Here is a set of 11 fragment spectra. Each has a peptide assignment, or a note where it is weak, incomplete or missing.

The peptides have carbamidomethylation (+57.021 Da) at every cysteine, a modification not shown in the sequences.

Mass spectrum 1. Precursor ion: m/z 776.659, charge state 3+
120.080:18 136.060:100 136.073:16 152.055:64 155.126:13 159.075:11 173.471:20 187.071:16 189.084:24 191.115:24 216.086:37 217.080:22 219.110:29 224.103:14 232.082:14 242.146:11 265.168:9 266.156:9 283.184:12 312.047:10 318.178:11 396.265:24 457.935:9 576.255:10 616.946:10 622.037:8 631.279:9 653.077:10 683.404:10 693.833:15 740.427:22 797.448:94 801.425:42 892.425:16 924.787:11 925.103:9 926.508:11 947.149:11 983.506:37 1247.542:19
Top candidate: AFVEDS[+79.9663]EDEDGAGEGGSSLLQK[+8.0142]
Match confidence: confident
Elemental formula: C86[13C]6H143N22[15N]2O44P
Bonds covered: 10 of 21
Source protein: Protein KRI1 homolog (KRI1, Q8N9T8)
Location: 166-187
Measured neutral mass: 2326.955 Da
Ion assignments: 120.080 -> imm. F | 155.126 -> y1 | 191.115 -> a2 | 219.110 -> b2 | 265.168 -> y2-H2O | 266.156 -> y2-NH3 | 283.184 -> y2 | 318.178 -> b3 | 396.265 -> y3 | 631.279 -> b6-H3PO4 | 683.404 -> y6 | 740.427 -> y7 | 797.448 -> y8 | 926.508 -> y9 | 983.506 -> y10

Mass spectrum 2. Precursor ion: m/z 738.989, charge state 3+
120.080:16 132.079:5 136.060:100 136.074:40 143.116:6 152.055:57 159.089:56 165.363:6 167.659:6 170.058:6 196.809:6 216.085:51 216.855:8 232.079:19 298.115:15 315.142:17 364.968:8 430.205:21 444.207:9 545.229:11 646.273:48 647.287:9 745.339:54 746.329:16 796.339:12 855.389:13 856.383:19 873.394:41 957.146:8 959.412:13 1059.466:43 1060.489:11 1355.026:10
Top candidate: not identified
Measured neutral mass: 2213.945 Da

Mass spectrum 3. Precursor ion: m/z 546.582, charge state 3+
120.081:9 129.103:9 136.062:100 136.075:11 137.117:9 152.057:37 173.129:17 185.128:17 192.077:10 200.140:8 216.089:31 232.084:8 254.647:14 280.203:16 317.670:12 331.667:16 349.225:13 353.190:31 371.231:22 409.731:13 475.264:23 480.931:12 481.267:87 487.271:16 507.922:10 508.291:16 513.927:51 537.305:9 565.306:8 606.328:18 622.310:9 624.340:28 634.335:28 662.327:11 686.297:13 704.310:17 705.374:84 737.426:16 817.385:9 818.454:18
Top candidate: R[+10.0083]LS[+79.9663]STSLAS[+79.9663]GHSVR[+10.0083]
Match confidence: leaning
Other candidates: R[+10.0083]LSS[+79.9663]TSLAS[+79.9663]GHSVR[+10.0083] (doubtful); R[+10.0083]LSSTS[+79.9663]LAS[+79.9663]GHSVR[+10.0083] (doubtful)
Source protein: Serine/threonine-protein kinase D2 (PRKD2, Q9BZL6)
Location: 195-208
Measured neutral mass: 1636.724 Da
Ion assignments (first sequence): 185.128 -> y1 | 254.647 -> y4 2+ | 280.203 -> b2 | 317.670 -> y6-H3PO4 2+ | 349.225 -> b3-H3PO4 | 353.190 -> y7-H3PO4 2+ | 371.231 -> y3 | 409.731 -> y8-H3PO4 2+ | 508.291 -> y4 | 513.927 -> precursor-H3PO4 3+ | 537.305 -> b5-H3PO4 | 565.306 -> y5 | 624.340 -> b6-H3PO4 | 634.335 -> y6-H3PO4 | 704.310 -> b6-H2O | 705.374 -> y7-H3PO4 | 737.426 -> b7-H3PO4 | 817.385 -> b7-H2O | 818.454 -> y8-H3PO4

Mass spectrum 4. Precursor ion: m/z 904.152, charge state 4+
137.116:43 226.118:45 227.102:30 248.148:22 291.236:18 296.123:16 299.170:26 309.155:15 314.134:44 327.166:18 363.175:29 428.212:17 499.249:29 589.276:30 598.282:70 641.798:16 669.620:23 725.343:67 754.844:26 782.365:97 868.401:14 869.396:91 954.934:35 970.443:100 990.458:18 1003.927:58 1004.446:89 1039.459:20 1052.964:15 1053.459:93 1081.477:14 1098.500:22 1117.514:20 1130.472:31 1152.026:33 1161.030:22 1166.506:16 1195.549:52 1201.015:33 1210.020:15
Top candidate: none found
Measured neutral mass: 3612.579 Da

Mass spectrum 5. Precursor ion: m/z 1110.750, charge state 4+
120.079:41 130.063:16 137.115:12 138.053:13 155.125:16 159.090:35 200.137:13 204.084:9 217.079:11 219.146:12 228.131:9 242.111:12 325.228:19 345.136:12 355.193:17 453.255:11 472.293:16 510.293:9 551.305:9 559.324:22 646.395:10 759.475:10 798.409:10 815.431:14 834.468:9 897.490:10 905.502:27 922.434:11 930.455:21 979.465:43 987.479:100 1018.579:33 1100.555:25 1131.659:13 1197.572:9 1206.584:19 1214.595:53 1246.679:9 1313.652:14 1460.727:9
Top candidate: no confident match
Measured neutral mass: 4438.971 Da

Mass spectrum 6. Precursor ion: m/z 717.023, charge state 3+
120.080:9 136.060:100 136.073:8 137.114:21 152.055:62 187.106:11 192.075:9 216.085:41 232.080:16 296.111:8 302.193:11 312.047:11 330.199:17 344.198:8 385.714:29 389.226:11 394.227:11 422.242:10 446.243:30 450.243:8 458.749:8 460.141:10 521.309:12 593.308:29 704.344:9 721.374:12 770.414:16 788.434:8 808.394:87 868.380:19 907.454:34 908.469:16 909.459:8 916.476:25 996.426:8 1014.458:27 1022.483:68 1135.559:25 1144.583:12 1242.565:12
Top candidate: K[+8.0142]LGDVS[+79.9663]PTQIDVSQFGSFK[+8.0142]
Match confidence: confident
Elemental formula: C80[13C]12H146N19[15N]4O33P
Bonds covered: 11 of 18
Source protein: Microtubule-associated protein 1B (MAP1B, P46821)
Location: 1496-1514
Measured neutral mass: 2148.047 Da
Ion assignments: 120.080 -> imm. F | 137.114 -> y1-H2O | 187.106 -> int. VS | 302.193 -> y2 | 344.198 -> b7-H3PO4 2+ | 389.226 -> y3 | 422.242 -> b4 | 446.243 -> y4 | 458.749 -> b9-H3PO4 2+ | 521.309 -> b5 | 593.308 -> y5 | 704.344 -> y6-NH3 | 721.374 -> y6 | 788.434 -> b8-H3PO4 | 808.394 -> y7 | 868.380 -> b8-H2O | 907.454 -> y8 | 908.469 -> y8 M+1 | 909.459 -> y8 M+2 | 916.476 -> b9-H3PO4 | 996.426 -> b9-H2O | 1014.458 -> b9 | 1022.483 -> y9 | 1135.559 -> y10 | 1144.583 -> b11-H3PO4 | 1242.565 -> b11

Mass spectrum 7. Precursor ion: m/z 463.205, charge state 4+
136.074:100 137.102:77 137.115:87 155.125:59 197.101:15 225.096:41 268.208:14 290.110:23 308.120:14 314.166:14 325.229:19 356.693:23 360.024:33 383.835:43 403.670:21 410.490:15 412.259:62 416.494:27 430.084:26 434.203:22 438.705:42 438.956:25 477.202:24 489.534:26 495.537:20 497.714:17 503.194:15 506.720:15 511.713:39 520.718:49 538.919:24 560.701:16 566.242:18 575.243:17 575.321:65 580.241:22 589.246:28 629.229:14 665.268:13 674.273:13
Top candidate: HSGSDR[+10.0083]SS[+79.9663]FSHYSGLK[+8.0142]
Match confidence: tentative
Other candidates: HSGSDR[+10.0083]S[+79.9663]SFSHYSGLK[+8.0142] (doubtful); HSGS[+79.9663]DR[+10.0083]SSFSHYSGLK[+8.0142] (doubtful)
Source protein: SERPINE1 mRNA-binding protein 1 (SERBP1, Q8NC51)
Location: 196-211
Measured neutral mass: 1848.791 Da
Ion assignments (first sequence): 136.074 -> imm. Y | 137.115 -> y1-H2O | 155.125 -> y1 | 197.101 -> a2 | 225.096 -> b2 | 268.208 -> y2 | 290.110 -> int. YSG-H2O | 308.120 -> int. YSG | 325.229 -> y3 | 356.693 -> y6 2+ | 403.670 -> b8-H3PO4 2+ | 412.259 -> y4 | 438.705 -> precursor-H3PO4 4+ | 438.956 -> precursor-H3PO4 4+ M+1 | 477.202 -> b9-H3PO4 2+ | 520.718 -> b10-H3PO4 2+ | 560.701 -> b10-H2O 2+ | 575.321 -> y5 | 589.246 -> b11-H3PO4 2+ | 629.229 -> b11-H2O 2+

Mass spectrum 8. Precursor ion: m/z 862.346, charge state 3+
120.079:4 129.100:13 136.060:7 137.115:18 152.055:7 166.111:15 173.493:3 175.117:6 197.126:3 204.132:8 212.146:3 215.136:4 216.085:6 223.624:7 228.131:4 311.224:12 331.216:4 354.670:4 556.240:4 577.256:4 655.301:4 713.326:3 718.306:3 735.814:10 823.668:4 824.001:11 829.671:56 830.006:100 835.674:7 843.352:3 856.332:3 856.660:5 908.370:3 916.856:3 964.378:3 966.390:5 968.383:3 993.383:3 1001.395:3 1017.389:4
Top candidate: unidentified
Measured neutral mass: 2584.016 Da

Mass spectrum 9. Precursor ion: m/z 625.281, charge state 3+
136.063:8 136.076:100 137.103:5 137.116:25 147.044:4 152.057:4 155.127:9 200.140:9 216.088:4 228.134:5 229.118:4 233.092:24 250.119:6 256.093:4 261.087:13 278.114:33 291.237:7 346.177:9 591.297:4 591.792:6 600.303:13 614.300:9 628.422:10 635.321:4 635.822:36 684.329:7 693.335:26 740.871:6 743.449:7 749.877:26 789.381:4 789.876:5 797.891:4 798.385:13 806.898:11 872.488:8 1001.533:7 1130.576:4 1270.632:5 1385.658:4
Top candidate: YNLDAS[+79.9663]EEEDSNK[+8.0142]K[+8.0142]K[+8.0142]
Match confidence: confident
Elemental formula: C55[13C]18H117N14[15N]6O34P
Bonds covered: 8 of 14
Source protein: Zinc finger Ran-binding domain-containing protein 2 (ZRANB2, O95218)
Location: 183-197
Measured neutral mass: 1872.821 Da
Ion assignments: 136.076 -> imm. Y | 137.116 -> y1-H2O | 155.127 -> y1 | 200.140 -> int. NL-CO | 228.134 -> int. NL | 229.118 -> int. LD | 250.119 -> a2 | 261.087 -> b2-NH3 | 278.114 -> b2 | 291.237 -> y2 | 600.303 -> y10-H3PO4 2+ | 628.422 -> y5 | 635.822 -> y11-H3PO4 2+ | 693.335 -> y12-H3PO4 2+ | 743.449 -> y6 | 749.877 -> y13-H3PO4 2+ | 806.898 -> y14-H3PO4 2+ | 872.488 -> y7 | 1001.533 -> y8 | 1130.576 -> y9 | 1270.632 -> y11-H3PO4 | 1385.658 -> y12-H3PO4

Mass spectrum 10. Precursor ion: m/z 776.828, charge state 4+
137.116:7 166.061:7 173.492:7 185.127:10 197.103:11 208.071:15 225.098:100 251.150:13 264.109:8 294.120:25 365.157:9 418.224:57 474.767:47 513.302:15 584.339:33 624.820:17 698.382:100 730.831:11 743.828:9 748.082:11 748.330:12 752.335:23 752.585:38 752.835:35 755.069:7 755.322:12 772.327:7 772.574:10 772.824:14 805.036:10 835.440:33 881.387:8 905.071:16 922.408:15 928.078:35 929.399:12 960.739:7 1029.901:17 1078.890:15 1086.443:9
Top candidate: no confident match
Measured neutral mass: 3103.283 Da

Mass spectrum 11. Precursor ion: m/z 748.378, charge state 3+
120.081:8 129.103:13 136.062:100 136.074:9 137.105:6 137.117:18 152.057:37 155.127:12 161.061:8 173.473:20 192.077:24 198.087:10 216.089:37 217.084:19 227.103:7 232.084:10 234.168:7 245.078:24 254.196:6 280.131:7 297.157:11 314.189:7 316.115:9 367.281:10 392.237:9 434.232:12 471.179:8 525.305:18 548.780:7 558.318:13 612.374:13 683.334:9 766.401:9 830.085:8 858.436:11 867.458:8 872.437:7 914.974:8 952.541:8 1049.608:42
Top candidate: no peptide assigned
Measured neutral mass: 2242.112 Da

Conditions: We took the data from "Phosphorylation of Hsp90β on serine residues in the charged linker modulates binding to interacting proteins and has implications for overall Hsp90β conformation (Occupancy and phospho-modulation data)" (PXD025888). The analysed material came from Homo sapiens. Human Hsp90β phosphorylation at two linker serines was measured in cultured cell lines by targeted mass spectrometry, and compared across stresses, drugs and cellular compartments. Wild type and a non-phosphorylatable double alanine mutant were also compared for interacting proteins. Measured on Orbitrap Fusion.